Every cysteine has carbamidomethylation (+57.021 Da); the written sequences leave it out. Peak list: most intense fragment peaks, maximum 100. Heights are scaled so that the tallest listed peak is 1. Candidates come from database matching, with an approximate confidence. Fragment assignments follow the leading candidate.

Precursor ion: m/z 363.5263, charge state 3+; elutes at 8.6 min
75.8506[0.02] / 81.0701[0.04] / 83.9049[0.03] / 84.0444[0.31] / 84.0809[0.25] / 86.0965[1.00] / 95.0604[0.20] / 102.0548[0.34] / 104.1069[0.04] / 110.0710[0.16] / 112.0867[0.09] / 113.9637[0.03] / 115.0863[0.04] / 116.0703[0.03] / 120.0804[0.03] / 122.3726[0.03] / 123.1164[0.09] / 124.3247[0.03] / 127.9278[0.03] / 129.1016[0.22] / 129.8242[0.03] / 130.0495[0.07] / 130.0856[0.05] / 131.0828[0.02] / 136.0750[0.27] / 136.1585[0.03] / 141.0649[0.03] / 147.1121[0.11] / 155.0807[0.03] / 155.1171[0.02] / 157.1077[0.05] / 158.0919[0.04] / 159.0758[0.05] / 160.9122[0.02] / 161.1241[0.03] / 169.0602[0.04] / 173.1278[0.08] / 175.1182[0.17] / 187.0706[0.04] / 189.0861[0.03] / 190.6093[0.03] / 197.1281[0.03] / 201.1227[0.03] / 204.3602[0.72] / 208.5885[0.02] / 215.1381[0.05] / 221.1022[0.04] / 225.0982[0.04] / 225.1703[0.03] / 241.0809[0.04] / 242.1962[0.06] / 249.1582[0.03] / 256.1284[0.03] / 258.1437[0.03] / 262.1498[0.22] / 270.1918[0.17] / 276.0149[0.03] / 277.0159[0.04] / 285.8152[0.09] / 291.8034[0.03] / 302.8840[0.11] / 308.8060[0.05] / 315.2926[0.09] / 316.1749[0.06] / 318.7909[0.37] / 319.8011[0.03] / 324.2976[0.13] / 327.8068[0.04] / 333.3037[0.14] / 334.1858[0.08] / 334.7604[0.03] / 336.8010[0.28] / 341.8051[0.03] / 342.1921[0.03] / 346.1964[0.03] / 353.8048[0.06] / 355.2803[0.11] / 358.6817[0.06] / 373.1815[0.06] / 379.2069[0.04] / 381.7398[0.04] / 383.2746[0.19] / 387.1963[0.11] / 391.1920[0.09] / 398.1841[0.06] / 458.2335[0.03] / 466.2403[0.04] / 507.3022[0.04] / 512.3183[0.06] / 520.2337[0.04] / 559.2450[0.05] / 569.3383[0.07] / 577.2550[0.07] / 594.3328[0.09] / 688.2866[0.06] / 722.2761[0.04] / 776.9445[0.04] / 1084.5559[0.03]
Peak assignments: y1+ +R at 175.1182 | y2+ +S at 262.1498 | y3+ +E at 391.1920 | y4+ +E at 520.2337 | y5+ +G at 577.2550 | b2+ +RL at 270.1918 | b3+ +L at 383.2746 | b4+ +E at 512.3183 | b5+ +G at 569.3383 | y1-H2O+ at 157.1077 | y1-NH3+ at 158.0919 | y3-H2O+ at 373.1815 | y5-H2O+ at 559.2450 | y6-H2O+ at 688.2866 | a2+ at 242.1962 | a3+ at 355.2803 | imm(E-H2O) at 84.0444 | imm(L/I) at 86.0965 | imm(E) at 102.0548 | imm(R-NH3) at 112.0867
Proposed peptide: RLLEGEESR (prob. 0.99)
Modifications: none
Molecular formula: C44H77N15O17
Bond coverage: 7 of 8
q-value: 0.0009
Residues the ladder does not order: R1-L2

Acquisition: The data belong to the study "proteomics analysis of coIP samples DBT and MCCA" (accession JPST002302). Sample organism: Mus musculus. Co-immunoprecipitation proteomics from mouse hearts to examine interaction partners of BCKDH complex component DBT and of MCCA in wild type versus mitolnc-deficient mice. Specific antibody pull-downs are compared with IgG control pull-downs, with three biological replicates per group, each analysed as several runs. The sample: genotype: wild type; treatment: anti-DBT antibody pull-down. Cleaved with trypsin. Fragmentation was carried out by HCD, with Q Exactive as the instrument.